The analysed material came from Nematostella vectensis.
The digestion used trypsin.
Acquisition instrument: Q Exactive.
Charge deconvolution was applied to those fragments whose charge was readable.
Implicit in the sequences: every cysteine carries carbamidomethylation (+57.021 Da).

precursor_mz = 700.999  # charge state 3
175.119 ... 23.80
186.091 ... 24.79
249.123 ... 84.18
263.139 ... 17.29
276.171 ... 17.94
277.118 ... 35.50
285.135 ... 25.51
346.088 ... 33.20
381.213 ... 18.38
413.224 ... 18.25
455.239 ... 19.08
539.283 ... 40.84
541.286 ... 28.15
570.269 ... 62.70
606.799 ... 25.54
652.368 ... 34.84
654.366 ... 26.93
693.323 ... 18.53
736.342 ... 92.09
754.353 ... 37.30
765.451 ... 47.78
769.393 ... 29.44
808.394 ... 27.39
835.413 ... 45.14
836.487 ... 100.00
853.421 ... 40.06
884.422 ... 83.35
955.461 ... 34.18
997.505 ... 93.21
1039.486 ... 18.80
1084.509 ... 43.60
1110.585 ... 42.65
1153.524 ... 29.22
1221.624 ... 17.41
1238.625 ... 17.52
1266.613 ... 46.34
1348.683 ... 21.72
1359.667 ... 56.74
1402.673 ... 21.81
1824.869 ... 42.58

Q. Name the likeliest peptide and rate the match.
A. FEDDDLQQLLDDIQTHR
Confidence: 99%

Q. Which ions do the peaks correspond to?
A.
ion	m/z
y1	175.119
a2	249.123
b2	277.118
DDD internal	346.088
y3	413.224
y4	541.286
y5	654.366
y6	769.393
y7	884.422
y8	997.505
y9	1110.585
y10-NH3	1221.624
y11-H2O	1348.683
y15	1824.869

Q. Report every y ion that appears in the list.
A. y1, y3, y4, y5, y6, y7, y8, y9 and y15.

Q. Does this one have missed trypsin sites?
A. No missed sites.

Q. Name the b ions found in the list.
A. b2.